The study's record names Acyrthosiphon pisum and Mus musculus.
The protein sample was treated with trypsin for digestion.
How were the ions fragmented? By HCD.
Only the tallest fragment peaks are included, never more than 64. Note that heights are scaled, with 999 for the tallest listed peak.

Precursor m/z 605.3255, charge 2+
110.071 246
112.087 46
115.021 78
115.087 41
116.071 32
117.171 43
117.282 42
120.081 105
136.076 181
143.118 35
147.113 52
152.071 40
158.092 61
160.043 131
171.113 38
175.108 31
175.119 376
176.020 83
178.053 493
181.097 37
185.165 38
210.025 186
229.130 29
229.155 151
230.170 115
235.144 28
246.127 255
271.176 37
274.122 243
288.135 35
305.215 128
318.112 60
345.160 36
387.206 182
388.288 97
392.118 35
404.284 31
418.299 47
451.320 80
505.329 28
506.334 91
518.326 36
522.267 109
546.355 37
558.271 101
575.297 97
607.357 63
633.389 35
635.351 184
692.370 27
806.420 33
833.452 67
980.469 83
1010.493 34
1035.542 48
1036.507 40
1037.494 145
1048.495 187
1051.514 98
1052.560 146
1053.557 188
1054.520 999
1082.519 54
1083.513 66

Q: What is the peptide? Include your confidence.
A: [TMTpro]-GC[Carbamidomethyl]IPTMAR (very strong, 98%)

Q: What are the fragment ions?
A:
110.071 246 ?
112.087 46 R-NH3 immonium
115.021 78 ?
115.087 41 ?
116.071 32 ?
117.171 43 ?
117.282 42 ?
120.081 105 ?
136.076 181 ?
143.118 35 ?
147.113 52 ?
152.071 40 ?
158.092 61 y1-NH3
160.043 131 ?
171.113 38 ?
175.108 31 ?
175.119 376 y1
176.020 83 ?
178.053 493 ?
181.097 37 ?
185.165 38 ?
210.025 186 ?
229.130 29 y2-NH3
229.155 151 ?
230.170 115 ?
235.144 28 ?
246.127 255 ?
271.176 37 ?
274.122 243 ?
288.135 35 ?
305.215 128 cleaved tag
318.112 60 ?
345.160 36 ?
387.206 182 ?
388.288 97 ?
392.118 35 ?
404.284 31 ?
418.299 47 ?
451.320 80 ?
505.329 28 ?
506.334 91 ?
518.326 36 ?
522.267 109 b2
546.355 37 ?
558.271 101 y5-NH3
575.297 97 y5
607.357 63 a3
633.389 35 ?
635.351 184 b3
692.370 27 ?
806.420 33 ?
833.452 67 b5
980.469 83 ?
1010.493 34 ?
1035.542 48 ?
1036.507 40 ?
1037.494 145 ?
1048.495 187 ?
1051.514 98 ?
1052.560 146 ?
1053.557 188 ?
1054.520 999 ?
1082.519 54 ?
1083.513 66 ?

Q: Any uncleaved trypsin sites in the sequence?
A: No missed sites.

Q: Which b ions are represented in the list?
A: b2, b3 and b5.

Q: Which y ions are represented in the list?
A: y1 and y5.